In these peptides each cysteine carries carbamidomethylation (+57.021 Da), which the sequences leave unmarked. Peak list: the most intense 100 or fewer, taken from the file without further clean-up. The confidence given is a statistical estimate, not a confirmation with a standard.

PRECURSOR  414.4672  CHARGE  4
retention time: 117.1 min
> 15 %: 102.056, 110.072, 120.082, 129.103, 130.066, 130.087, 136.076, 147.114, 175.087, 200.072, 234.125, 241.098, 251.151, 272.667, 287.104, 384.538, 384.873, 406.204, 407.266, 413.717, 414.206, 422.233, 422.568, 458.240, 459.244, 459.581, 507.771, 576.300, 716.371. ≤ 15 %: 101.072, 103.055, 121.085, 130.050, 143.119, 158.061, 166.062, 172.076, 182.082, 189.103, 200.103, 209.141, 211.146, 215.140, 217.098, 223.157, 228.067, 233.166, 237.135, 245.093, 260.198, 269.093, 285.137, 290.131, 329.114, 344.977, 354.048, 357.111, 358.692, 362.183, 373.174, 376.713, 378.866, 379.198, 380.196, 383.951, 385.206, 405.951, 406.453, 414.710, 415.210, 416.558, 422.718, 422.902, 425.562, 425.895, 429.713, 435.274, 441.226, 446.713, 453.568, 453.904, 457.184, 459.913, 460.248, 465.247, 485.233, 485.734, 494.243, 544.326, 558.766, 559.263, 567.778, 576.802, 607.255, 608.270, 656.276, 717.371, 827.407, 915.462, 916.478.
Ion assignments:
147.114: y(1)
260.198: y(2)
407.266: y(3)
544.326: y(4)
272.667: y(4)++
716.371: y(6)
358.692: y(6)++
422.718: y(7)++
915.462: y(8)
458.240: y(8)++
507.771: y(9)++
576.300: y(10)++
384.538: y(10)+++
422.233: y(11)+++
465.247: y(12)+++
129.103: y(1)-H2O
130.087: y(1)-NH3
827.407: y(7)-NH3
245.093: b(2)-NH3
234.125: a(2)
200.103: AQ internal
209.141: HV-CO internal
223.157: LH-CO internal
237.135: HV internal
251.151: LH internal
285.137: HF internal
362.183: ELH-H2O internal
380.196: ELH internal
457.184: GDHF internal
101.072: immonium Q
102.056: immonium E
110.072: immonium H
120.082: immonium F
121.085: immonium F 13C
384.873: y(10)+++ 13C
385.206: y(10)+++ 13C2
422.568: y(11)+++ 13C
422.902: y(11)+++ 13C2
576.802: y(10)++ 13C
717.371: y(6) 13C
ID: NFELHVAQGDHFIK
Match confidence: 0.99
Monoisotopic mass: 1653.8263 Da
Precursor mass error: +8.1 ppm
Protein match: Thioredoxin domain-containing protein 5 (TXNDC5, Q8NBS9)
Location: 198-211
Order taken from the database: N1-F2, G9-D10

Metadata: Sample species: Homo sapiens. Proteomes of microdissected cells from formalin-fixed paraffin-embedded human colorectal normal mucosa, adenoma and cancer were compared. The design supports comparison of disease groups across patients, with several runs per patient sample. The sample: material: colorectal tissue, microdissected cells (FFPE); clinical group: adenoma. Note that fragmentation was by HCD.